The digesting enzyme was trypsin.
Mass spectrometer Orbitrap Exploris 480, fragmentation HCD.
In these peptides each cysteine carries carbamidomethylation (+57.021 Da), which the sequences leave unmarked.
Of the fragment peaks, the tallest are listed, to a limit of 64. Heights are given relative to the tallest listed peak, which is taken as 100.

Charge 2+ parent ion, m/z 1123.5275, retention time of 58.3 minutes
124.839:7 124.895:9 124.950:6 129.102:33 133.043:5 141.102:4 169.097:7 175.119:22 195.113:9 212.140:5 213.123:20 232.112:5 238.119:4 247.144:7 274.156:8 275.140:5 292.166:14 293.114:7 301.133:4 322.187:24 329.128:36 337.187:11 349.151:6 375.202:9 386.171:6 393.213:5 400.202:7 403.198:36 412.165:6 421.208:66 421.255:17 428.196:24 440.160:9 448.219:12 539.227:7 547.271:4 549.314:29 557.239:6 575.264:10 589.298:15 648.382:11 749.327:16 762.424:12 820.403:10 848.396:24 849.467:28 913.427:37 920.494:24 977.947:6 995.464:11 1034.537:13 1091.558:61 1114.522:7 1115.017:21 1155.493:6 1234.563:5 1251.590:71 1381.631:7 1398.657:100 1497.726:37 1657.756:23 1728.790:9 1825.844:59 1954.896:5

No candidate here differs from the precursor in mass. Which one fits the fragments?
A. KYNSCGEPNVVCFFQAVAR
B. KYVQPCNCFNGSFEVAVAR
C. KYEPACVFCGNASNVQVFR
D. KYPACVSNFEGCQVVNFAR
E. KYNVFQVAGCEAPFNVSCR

Option C: KYEPACVFCGNASNVQVFR. The matched b and y ions number 5 for A, 4 for B, 25 for C, 4 for D and 4 for E.

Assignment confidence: 0.99
Peak labels: 175.119 [y1] | 322.187 [y2] | 421.255 [y3] | 549.314 [y4] | 648.382 [y5] | 762.424 [y6] | 920.494 [y8] | 1034.537 [y9] | 1091.558 [y10] | 1251.590 [y11] | 1398.657 [y12] | 1497.726 [y13] | 1657.756 [y14] | 1728.790 [y15] | 1825.844 [y16] | 913.427 [y16++] | 1954.896 [y17] | 977.947 [y17++] | 292.166 [b2] | 421.208 [b3] | 589.298 [b5] | 749.327 [b6] | 848.396 [b7] | 995.464 [b8] | 1155.493 [b9] | 1234.563 [y11-NH3] | 1381.631 [y12-NH3] | 274.156 [b2-H2O] | 275.140 [b2-NH3] | 403.198 [b3-H2O] | 393.213 [a3] | 820.403 [a7] | 1114.522 [prec-H2O++] | 1115.017 [prec-NH3++] | 141.102 [internal-PA-CO] | 169.097 [internal-PA] | 247.144 [internal-VF] | 293.114 [internal-YE] | 329.128 [internal-PAC] | 375.202 [internal-QVF] | 428.196 [internal-PACV] | 575.264 [internal-PACVF] | 133.043 [C(cam) immonium]